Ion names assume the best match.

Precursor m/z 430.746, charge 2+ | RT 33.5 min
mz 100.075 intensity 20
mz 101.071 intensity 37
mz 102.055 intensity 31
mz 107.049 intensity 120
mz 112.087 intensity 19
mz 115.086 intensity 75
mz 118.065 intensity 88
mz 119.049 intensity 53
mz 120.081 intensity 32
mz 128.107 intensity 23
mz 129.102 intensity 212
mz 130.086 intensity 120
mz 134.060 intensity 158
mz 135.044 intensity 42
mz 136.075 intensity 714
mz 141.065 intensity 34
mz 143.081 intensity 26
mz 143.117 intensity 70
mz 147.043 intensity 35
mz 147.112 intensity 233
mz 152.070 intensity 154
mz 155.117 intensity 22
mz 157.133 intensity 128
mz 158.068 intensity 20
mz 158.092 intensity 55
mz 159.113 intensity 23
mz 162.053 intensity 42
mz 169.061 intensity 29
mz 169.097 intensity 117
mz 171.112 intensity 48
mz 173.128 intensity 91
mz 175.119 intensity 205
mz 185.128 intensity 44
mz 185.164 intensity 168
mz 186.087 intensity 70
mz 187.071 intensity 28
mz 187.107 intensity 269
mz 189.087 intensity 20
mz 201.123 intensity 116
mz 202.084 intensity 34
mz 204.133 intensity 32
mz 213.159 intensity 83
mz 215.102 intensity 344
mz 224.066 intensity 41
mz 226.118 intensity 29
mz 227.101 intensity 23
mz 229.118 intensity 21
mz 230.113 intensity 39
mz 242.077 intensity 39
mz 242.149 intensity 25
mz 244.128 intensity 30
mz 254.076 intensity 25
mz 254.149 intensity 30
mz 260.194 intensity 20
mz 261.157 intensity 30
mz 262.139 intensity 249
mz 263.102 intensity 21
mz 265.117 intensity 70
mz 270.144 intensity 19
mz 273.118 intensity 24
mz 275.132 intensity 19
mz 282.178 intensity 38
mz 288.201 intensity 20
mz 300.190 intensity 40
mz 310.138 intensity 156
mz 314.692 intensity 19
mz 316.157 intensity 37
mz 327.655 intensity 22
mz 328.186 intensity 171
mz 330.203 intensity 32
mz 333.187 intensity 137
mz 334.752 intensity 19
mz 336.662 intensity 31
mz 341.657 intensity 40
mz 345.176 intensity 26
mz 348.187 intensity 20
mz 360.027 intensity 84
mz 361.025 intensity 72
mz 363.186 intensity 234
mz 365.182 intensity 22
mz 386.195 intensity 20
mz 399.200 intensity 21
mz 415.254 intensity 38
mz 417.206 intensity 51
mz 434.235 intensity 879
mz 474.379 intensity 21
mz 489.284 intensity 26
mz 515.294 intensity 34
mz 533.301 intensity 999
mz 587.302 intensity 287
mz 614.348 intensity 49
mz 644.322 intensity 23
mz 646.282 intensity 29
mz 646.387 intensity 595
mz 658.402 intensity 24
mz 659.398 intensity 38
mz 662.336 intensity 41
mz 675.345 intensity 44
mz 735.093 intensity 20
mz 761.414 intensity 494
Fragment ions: 175.119 -> y1+ +R | 333.187 -> y3+ +SA | 434.235 -> y4+ +T | 533.301 -> y5+ +V | 646.387 -> y6+ +I | 761.414 -> y7+ +D | 215.102 -> b2+ +VD | 328.186 -> b3+ +I | 158.092 -> y1-NH3+ | 316.157 -> y3-NH3+ | 417.206 -> y4-NH3+ | 515.294 -> y5-H2O+ | 314.692 -> y6-H2O++ | 187.107 -> a2+ | 300.190 -> a3+ | 173.128 -> int VT-CO | 185.164 -> int IV-CO | 189.087 -> int TS | 201.123 -> int VT | 213.159 -> int IV | 229.118 -> int DI | 112.087 -> immonium R-NH3
Top candidate: VDIVTSAR
Chance of being right: 99%
Calculated mass: 859.4763 Da | Matched intensity: 49% | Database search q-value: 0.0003 | From protein: Uncharacterized protein (AXG93_1838s1170, A0A176WFB2) | Location: 167-174 | Protein's organism: Marchantia polymorpha | Neutral mass: 859.477 Da

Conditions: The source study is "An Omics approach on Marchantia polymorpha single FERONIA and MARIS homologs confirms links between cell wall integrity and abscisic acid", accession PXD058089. Organism(s): Marchantia polymorpha. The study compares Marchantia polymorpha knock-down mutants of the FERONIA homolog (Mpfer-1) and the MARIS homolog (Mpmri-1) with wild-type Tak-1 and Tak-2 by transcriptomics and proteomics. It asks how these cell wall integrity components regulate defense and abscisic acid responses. Recorded for this sample: run type: fraction series; material: thallus with rhizoids; pooled conditions: Tak-1, Tak-2, Mpfer-1, Mpmri-1; extract: strong cation exchange fractionation; fraction: SCX fraction 5. The proteins were cleaved with trypsin. Instrument: Q Exactive Plus, HCD.